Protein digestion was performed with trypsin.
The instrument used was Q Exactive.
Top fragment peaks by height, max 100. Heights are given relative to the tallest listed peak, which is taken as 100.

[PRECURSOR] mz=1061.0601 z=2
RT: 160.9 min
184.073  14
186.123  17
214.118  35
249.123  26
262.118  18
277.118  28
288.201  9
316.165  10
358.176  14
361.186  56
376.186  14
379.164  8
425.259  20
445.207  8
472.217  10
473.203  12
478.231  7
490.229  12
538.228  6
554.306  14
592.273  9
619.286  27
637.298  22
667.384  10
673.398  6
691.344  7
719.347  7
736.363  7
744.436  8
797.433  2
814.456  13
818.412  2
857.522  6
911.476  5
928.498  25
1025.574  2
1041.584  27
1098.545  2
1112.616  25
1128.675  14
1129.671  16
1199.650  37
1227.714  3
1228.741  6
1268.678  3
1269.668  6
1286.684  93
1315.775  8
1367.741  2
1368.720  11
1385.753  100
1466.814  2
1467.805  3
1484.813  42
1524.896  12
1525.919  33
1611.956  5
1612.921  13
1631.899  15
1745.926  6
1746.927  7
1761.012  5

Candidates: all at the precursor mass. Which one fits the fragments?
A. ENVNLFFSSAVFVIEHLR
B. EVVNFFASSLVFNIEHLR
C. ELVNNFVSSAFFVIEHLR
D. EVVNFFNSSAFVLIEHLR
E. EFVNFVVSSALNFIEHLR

(E)
Matches (b and y ions) = 4 for A, 7 for B, 4 for C, 6 for D and 19 for E.

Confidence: 0.99
Peak assignments:
* 1385.753 = y12
* 1286.684 = y11
* 1484.813 = y13
* 1199.650 = y10
* 277.118 = b2
* 1041.584 = y8
* 619.286 = b5-H2O
* 249.123 = a2
* 928.498 = y7
* 1112.616 = y9
* 637.298 = b5
* 425.259 = y3
* 262.118 = int NF
* 1631.899 = y14
* 358.176 = b3-H2O
* 376.186 = b3
* 554.306 = y4
* 814.456 = y6
* 490.229 = b4
* 473.203 = b4-NH3
* 1368.720 = y12-NH3
* 472.217 = b4-H2O
* 667.384 = y5
* 288.201 = y2
* 1746.927 = y15 13C
* 719.347 = b6-NH3
* 736.363 = b6
* 1745.926 = y15
* 1269.668 = y11-NH3
* 911.476 = y7-NH3
* 1467.805 = y13-NH3
* 1268.678 = y11-H2O
* 1466.814 = y13-H2O
* 1367.741 = y12-H2O
* 818.412 = b7-NH3
* 797.433 = y6-NH3
Likely co-fragmented peptide: NVFFSPLSVSLALAALSVGAR/2 at m/z 1060.10, with b2 214.118, b3 361.186, y7 673.398, y8 744.436, y9 857.522, y12 1128.675